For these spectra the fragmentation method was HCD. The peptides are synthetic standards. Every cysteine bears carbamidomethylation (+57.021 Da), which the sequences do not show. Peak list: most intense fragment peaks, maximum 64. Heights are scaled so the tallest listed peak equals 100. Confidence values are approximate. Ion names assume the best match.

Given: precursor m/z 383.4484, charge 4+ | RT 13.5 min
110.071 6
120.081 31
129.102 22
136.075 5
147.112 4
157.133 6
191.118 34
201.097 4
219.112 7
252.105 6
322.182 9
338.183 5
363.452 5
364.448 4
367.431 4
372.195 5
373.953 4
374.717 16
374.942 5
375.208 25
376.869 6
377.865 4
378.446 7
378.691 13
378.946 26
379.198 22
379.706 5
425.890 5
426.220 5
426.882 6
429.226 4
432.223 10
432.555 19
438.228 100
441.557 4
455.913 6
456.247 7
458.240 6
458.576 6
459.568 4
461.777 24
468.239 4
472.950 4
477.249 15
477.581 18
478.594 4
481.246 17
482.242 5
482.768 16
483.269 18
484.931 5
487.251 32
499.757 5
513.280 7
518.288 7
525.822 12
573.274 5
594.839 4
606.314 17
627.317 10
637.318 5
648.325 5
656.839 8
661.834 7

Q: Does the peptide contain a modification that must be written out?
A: No, none to report.

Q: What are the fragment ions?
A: [(110.071, "immonium H"), (120.081, "immonium F"), (129.102, "y1-H2O"), (147.112, "y1"), (191.118, "a2"), (219.112, "b2"), (378.946, "p-H2O^4"), (379.198, "p-H2O^4 13C"), (438.228, "y11^3"), (487.251, "y12^3"), (513.280, "y4"), (573.274, "b5-NH3"), (606.314, "y10^2"), (627.317, "y5"), (648.325, "y11-NH3^2"), (656.839, "y11^2")]

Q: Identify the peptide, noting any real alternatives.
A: AFTNRSNLNTHQK (95%)

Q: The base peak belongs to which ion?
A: The identity of the m/z 438.228 peak is y11^3: the last 11 residues (TNRSNLNTHQK), charge 3+.

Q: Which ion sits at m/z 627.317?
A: Identity of m/z 627.317: y5 - the last 5 residues (NTHQK), charge 1+.

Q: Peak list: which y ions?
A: y1, y4, y5, y10, y11 and y12.